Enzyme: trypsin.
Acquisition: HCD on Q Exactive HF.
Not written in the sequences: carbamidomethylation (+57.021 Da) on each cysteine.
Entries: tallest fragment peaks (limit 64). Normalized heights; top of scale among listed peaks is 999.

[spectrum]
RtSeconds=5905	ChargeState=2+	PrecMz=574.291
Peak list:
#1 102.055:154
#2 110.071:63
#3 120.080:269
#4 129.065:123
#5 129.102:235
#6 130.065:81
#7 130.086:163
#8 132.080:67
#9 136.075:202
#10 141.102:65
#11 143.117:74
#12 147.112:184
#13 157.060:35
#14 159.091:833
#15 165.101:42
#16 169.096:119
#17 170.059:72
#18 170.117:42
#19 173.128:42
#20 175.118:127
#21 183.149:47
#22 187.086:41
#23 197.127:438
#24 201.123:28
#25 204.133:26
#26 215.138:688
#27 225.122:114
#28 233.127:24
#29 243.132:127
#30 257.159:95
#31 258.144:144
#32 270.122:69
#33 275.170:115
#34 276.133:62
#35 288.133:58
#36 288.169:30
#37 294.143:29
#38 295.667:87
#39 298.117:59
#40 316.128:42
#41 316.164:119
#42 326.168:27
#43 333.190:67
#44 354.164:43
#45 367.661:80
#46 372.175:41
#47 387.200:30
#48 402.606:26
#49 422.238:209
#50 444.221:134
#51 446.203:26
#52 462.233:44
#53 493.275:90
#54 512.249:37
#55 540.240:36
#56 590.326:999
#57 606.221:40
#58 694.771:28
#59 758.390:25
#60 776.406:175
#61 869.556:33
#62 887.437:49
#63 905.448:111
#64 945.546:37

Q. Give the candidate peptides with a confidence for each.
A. EIEWPAFQK, firm, 99%

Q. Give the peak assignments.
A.
590.326  y5+
159.091  imm(W)
215.138  a2+
120.080  imm(F)
129.102  y1-H2O+
422.238  y3+
147.112  y1+
776.406  y6+
130.086  y1-NH3+
102.055  a1+
258.144  y2-NH3+
444.221  y7-H2O++
243.132  b2+
316.164  internal-PAF
169.096  internal-PA
275.170  y2+
225.122  b2-H2O+
905.448  y7+
257.159  y2-H2O+
493.275  y4+
295.667  y5++
141.102  internal-PA-CO
276.133  internal-FQ
298.117  internal-EW-H2O
288.133  internal-EW-CO
887.437  y7-H2O+
354.164  b3-H2O+
316.128  internal-EW
372.175  b3+
540.240  b4-H2O+

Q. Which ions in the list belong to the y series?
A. y1, y2, y3, y4, y5, y6 and y7.